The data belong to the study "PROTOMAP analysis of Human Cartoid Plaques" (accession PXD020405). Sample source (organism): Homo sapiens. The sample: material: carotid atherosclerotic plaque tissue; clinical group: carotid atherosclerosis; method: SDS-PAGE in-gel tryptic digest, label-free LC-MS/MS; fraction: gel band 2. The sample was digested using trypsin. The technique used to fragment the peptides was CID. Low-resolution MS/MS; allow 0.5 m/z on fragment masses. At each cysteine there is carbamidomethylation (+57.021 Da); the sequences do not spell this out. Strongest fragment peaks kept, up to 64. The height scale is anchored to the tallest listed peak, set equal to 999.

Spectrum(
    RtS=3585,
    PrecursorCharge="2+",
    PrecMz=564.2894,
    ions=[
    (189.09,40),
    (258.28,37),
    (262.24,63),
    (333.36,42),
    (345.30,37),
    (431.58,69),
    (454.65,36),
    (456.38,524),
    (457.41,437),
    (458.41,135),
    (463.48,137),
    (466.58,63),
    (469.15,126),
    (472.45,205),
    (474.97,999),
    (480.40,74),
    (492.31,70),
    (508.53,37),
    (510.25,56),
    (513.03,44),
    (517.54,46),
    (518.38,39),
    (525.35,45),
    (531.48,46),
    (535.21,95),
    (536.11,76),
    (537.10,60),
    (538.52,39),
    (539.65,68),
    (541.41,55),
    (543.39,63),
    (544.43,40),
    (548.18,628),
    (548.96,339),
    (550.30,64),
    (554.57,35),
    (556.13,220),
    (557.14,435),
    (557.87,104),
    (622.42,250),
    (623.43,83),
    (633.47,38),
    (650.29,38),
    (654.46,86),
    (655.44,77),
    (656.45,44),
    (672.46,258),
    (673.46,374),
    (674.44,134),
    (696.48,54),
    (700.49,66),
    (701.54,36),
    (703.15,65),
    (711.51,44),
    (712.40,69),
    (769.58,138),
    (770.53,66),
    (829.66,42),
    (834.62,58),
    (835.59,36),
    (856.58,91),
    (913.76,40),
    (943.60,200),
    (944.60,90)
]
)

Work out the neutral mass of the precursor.
1126.564 Da, calculated as (m/z − 1.00728) × 2.

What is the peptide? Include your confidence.
ESAAPEALSPR, probable

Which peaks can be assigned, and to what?
456.38 -> b5; 472.45 -> y4; 543.39 -> y5; 654.46 -> y6-H2O; 656.45 -> b7; 672.46 -> y6; 769.58 -> y7; 770.53 -> y7 isotope; 856.58 -> b9

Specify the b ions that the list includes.
b5, b7 and b9.

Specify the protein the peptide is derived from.
Isoform 2 of Tetratricopeptide repeat protein 12 (TTC12, Q9H892-2), residues 694 to 704.

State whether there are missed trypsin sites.
No.